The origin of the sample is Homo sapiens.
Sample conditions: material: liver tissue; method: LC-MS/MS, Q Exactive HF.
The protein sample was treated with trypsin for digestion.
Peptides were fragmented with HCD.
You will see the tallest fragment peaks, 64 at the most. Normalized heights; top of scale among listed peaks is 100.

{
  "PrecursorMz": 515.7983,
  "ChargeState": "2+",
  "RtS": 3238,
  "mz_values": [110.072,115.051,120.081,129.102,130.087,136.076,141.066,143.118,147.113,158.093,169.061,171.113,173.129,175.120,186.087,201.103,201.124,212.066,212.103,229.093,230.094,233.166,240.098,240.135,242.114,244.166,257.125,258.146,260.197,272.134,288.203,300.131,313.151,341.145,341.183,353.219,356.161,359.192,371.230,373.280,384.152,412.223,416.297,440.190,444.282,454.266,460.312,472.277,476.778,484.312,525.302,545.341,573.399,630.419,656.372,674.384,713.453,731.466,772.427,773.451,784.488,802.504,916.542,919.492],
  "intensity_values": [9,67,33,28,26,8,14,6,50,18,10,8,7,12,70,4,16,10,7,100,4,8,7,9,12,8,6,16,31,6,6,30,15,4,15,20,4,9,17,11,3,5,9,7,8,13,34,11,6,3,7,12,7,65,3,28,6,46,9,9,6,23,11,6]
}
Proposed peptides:
1) (+43.01)-ANATGISLIK 0.99
PTMs: carbamylation on the N-terminus
Protein's organism: Homo sapiens
Precursor neutral mass: 1029.582 Da
Order not shown by the fragments: none
Marked peaks: b1+ = 115.051, y1-H2O+ = 129.102, y1-NH3+ = 130.087, internal-GI-CO = 143.118, y1+ = 147.113, internal-NA-CO = 158.093, internal-GI = 171.113, internal-IS-CO = 173.129, internal-NA = 186.087, internal-IS = 201.124, b2-NH3+ = 212.066, b2+ = 229.093, internal-GIS-H2O = 240.135, internal-GIS = 258.146, y2+ = 260.197, a3+ = 272.134, b3+ = 300.131, internal-TGIS = 359.192, internal-GISL = 371.230, y3+ = 373.280, b4-NH3+ = 384.152, b5-H2O+ = 440.190, y4+ = 460.312, y5+ = 573.399, y6+ = 630.419, y7-H2O+ = 713.453, y7+ = 731.466, y8-H2O+ = 784.488, y8+ = 802.504, y9+ = 916.542